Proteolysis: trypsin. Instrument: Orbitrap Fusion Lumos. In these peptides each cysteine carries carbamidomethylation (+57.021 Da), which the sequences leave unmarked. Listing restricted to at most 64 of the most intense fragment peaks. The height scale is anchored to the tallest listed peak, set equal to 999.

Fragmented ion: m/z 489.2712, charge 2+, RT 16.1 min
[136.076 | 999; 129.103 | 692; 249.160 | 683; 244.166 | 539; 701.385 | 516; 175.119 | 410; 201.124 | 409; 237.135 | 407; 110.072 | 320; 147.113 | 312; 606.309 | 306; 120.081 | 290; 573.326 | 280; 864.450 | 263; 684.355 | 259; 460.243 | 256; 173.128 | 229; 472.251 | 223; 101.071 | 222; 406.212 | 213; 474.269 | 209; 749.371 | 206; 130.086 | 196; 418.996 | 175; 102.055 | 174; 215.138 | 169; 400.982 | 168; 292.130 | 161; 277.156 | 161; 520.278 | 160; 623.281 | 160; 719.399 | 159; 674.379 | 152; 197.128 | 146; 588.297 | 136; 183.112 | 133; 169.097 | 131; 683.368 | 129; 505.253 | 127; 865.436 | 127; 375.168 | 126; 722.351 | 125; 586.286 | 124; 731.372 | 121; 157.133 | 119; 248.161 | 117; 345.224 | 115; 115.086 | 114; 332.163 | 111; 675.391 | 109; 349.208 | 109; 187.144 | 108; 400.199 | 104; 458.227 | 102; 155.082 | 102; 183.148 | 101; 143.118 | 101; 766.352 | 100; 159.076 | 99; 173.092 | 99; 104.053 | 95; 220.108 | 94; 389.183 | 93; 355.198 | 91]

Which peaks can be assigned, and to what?
147.113 = y1 +K; 244.166 = y2 +P; 460.243 = y4 +SE; 573.326 = y5 +I; 701.385 = y6 +Q; 864.450 = y7 +Y; 277.156 = b2 +LY; 129.103 = y1-H2O; 130.086 = y1-NH3; 355.198 = y3-H2O; 683.368 = y6-H2O; 684.355 = y6-NH3; 588.297 = b5-NH3; 249.160 = a2; 458.227 = QISE internal; 101.071 = Imm-Q; 102.055 = Imm-E; 136.076 = Imm-Y

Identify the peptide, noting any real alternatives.
LYQISEPK (prob. 99%)

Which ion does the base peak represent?
The ion at m/z 136.076 is Imm-Y, corresponding to the immonium ion of tyrosine.

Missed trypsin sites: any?
Count: 0.

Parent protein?
Periplasmic protein (VC_1322, Q9KSD6), residues 63 to 70.

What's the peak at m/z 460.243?
The annotation at m/z 460.243 is y4, which stands for the last 4 residues (SEPK), charge 1+.